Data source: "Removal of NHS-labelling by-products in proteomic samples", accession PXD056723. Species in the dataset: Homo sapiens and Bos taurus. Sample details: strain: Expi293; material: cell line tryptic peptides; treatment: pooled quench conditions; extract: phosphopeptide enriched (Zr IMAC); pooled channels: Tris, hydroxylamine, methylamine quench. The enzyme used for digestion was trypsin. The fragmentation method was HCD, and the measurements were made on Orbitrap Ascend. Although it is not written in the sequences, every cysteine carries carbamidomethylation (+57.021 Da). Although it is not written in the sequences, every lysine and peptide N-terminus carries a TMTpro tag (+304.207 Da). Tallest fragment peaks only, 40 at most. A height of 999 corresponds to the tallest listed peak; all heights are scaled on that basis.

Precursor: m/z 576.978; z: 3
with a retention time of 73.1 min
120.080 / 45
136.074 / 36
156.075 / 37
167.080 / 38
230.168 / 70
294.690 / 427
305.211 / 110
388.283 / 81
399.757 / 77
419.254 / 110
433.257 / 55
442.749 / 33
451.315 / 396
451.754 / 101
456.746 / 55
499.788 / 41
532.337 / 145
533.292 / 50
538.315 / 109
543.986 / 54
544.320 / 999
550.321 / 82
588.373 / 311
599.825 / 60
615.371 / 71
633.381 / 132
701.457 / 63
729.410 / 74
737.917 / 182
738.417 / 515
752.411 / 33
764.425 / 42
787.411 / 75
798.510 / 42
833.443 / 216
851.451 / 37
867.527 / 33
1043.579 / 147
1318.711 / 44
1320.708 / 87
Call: NLTMS[Phospho]PLHK
Match confidence: 0.99
Modified residues: phosphorylation on S5
Monoisotopic mass: 1727.9291 Da
Explained intensity: 63%
Residues whose order the peaks leave open: none
Fragment ions: 294.690: y2^2; 305.211: cleaved tag; 399.757: y4^2; 419.254: b1; 451.315: y1; 499.788: y6-H3PO4^2; 532.337: b2; 544.320: precursor-H3PO4^3; 588.373: y2; 615.371: b3-H2O; 633.381: b3; 701.457: y3; 764.425: b4; 798.510: y4; 833.443: b5-H3PO4; 867.527: y5-H3PO4; 1043.579: b7-H3PO4